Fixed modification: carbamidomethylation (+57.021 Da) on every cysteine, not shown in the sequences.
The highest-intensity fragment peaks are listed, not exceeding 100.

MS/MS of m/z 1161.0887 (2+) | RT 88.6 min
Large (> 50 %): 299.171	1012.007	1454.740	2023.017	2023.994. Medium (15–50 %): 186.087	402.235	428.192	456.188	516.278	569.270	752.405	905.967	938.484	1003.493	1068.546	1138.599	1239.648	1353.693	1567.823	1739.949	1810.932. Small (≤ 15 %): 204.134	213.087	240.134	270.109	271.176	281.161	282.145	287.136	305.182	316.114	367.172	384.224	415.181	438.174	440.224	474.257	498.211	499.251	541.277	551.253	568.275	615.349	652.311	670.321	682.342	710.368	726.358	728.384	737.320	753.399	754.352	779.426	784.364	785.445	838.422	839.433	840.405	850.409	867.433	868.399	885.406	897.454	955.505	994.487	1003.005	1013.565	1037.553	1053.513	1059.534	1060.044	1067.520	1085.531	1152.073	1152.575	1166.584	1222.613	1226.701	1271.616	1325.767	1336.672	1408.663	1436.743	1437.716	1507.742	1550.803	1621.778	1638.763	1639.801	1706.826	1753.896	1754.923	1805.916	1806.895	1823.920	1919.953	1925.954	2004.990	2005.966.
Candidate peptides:
1) NALPDGWITNTTVWHVNPTGK | firm, 99%
Calculated mass: 2320.1600 Da
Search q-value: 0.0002
Protein: Methionine adenosyltransferase (F7D13_02595, A0ABX6EDS1)
Order not shown by the fragments: N1-A2, G20-K21
Fragment ions: b2 = 186.09, y2 = 204.13, PD internal = 213.09, PDG internal = 270.11, a3 = 271.18, b3-H2O = 281.16, b3-NH3 = 282.15, b3 = 299.17, y3 = 305.18, y4-H2O = 384.22, y4 = 402.24, PDGW internal = 456.19, y5-NH3 = 499.25, y5 = 516.28, b6 = 568.28, PDGWI internal = 569.27, y6 = 615.35, PDGWIT internal = 670.32, a7 = 726.36, b7-NH3 = 737.32, y7 = 752.41, b7 = 754.35, b8-NH3 = 850.41, b8 = 867.43, y16-NH3++ = 897.45, y16++ = 905.97, y8 = 938.48, y18-H2O++ = 1003.01, y18-NH3++ = 1003.49, y18++ = 1012.01, y9 = 1037.55, b19++ = 1059.53, y19-NH3++ = 1060.04, y19++ = 1068.55, y10 = 1138.60, p-H2O++ = 1152.07, p-NH3++ = 1152.58, y11-NH3 = 1222.61, y11 = 1239.65, y12-NH3 = 1336.67, y12 = 1353.69, y13-NH3 = 1437.72, y13 = 1454.74, y14-NH3 = 1550.80, y14 = 1567.82, b15 = 1706.83, y15 = 1753.90, y16 = 1810.93, b17 = 1919.95, y17 = 1925.95, y18-H2O = 2004.99, y18-NH3 = 2005.97, y18 = 2023.02

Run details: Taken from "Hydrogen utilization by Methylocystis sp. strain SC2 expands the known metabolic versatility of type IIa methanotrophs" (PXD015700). The sample derives from Methylocystis hydrogenophila. The sample: strain: SC2; material: cells. Protein cleavage by trypsin. Data acquired on Q Exactive.